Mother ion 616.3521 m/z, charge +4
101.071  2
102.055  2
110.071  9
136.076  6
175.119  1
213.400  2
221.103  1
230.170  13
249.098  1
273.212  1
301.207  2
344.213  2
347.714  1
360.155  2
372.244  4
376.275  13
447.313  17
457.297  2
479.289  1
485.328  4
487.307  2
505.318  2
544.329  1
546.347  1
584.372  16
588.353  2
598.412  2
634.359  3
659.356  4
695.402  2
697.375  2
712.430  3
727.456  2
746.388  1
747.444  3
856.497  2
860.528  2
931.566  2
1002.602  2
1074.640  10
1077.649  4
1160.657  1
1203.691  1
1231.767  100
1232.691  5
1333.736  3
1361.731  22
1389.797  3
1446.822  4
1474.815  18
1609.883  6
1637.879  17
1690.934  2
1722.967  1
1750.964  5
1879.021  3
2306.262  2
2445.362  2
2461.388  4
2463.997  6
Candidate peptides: {"(+229.16)-NLSDSEK(+229.16)ELYIQHAK(+229.16)": "99%"}
Elemental formula: C101[13C]12H183N24[15N]3O33
Monoisotopic mass: 2461.3785 Da
Bond coverage: 13 of 14
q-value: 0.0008
Protein match: Transcription factor A, mitochondrial (TFAM, Q00059)
Protein's organism: Homo sapiens
Precursor neutral mass: 2461.379 Da
Assignments: imm(Q) 101.071, imm(E) 102.055, imm(H) 110.071, imm(Y) 136.076, whole tag 230.170, b1 344.213, y1 376.275, y2 447.313, b2 457.297, internal EK(+229.16) 487.307, b3 544.329, y3 584.372, b4 659.356, y4-NH3 695.402, y4 712.430, b5 746.388, b7 1232.691, a8 1333.736, b8 1361.731, a9 1446.822, b9 1474.815, a10 1609.883, b10 1637.879, a11 1722.967, b11 1750.964, b12 1879.021

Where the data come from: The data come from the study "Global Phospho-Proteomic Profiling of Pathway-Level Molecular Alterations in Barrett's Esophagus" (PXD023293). Sampled organism(s): Homo sapiens. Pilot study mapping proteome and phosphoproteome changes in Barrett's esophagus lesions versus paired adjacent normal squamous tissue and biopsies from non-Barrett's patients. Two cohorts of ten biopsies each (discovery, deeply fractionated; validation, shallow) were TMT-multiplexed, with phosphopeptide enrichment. Sample conditions: material: esophageal biopsy; multiplexed: Barrett's esophagus, paired adjacent normal and non-Barrett's control biopsies. The digesting enzyme was trypsin. Acquired on Q Exactive HF-X. Where isotope peaks gave a fragment's charge, it was converted to its singly charged m/z.